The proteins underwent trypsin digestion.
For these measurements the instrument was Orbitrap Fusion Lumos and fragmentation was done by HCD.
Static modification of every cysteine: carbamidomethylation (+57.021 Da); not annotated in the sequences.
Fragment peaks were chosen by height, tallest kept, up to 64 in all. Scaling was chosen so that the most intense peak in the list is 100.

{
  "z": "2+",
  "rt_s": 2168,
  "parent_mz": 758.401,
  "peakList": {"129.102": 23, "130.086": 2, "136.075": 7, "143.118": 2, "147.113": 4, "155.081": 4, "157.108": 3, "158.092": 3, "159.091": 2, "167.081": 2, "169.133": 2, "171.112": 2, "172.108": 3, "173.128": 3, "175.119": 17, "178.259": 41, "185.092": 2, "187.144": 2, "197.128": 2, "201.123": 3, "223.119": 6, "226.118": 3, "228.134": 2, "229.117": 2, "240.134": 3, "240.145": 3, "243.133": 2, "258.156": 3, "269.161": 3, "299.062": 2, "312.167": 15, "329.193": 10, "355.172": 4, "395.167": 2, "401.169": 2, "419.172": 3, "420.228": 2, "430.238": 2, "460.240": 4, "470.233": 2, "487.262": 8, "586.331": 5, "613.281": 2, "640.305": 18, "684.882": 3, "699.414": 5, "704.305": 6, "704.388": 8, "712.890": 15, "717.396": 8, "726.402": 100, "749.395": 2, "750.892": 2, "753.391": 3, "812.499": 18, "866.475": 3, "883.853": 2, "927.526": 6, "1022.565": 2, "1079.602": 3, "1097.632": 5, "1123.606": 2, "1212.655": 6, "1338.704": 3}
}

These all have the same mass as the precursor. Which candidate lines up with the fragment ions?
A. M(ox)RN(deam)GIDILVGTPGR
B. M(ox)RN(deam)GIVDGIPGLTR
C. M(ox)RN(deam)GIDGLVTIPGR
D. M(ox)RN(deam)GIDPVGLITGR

(A)

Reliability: secure, 99%
Assignments:
| m/z | ion |
|---|---|
| 157.11 | y1-H2O |
| 158.09 | y1-NH3 |
| 175.12 | y1 |
| 240.15 | b2-CH4SO |
| 312.17 | y3-NH3 |
| 329.19 | y3 |
| 355.17 | b3-CH4SO |
| 401.17 | int. N(deam)GID |
| 419.17 | b3 |
| 430.24 | y4 |
| 470.23 | y5-NH3 |
| 487.26 | y5 |
| 586.33 | y6 |
| 640.31 | b6-CH4SO |
| 684.88 | y13^2+ |
| 699.41 | y7 |
| 704.31 | b6 |
| 726.40 | precursor-CH4SO^2+ |
| 749.40 | precursor-H2O^2+ |
| 753.39 | b7-CH4SO |
| 812.50 | y8 |
| 866.48 | b8-CH4SO |
| 927.53 | y9 |
| 1022.57 | b10-CH4SO |
| 1097.63 | y11 |
| 1123.61 | b11-CH4SO |
| 1212.66 | y12 |